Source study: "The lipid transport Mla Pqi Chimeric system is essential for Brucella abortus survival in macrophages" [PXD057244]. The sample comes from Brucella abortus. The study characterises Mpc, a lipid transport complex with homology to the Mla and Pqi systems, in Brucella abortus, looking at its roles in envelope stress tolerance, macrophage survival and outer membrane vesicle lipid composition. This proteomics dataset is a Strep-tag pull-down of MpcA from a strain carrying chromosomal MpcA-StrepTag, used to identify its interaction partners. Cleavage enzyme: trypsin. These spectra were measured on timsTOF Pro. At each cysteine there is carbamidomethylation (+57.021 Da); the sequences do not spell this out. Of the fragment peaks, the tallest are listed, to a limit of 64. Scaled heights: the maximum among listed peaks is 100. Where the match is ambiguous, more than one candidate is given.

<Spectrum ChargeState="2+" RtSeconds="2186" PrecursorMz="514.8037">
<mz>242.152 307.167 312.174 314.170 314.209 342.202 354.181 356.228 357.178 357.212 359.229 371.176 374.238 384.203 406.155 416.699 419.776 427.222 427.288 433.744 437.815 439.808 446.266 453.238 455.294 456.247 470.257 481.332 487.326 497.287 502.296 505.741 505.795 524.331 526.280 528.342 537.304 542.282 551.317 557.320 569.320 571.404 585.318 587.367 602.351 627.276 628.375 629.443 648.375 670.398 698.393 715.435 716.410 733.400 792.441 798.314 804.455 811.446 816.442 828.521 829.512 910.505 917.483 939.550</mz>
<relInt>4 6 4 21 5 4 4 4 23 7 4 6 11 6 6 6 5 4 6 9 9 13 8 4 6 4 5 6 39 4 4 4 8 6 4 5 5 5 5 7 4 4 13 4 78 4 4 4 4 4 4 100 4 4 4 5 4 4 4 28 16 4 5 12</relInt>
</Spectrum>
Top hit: AEILDIQVK
Assignment confidence: 99%
Mods: none | Molecular formula: C46H81N11O15 | Calculated monoisotopic mass: 1027.5914 Da | Cleavages seen: 5 of 8 | Taxon: Brucella abortus | Order not fixed by the main ion series: A1-E2, Q7-K9
Marked peaks:
m/z 242.152: int. IQ
m/z 314.170: b3
m/z 342.202: int. ILD
m/z 356.228: y3-H2O
m/z 357.178: int. DIQ
m/z 357.212: y3-NH3
m/z 374.238: y3
m/z 456.247: int. DIQV
m/z 487.326: y4
m/z 505.795: parent-H2O^2
m/z 542.282: b5
m/z 585.318: y5-NH3
m/z 602.351: y5
m/z 715.435: y6
m/z 828.521: y7
m/z 939.550: y8-H2O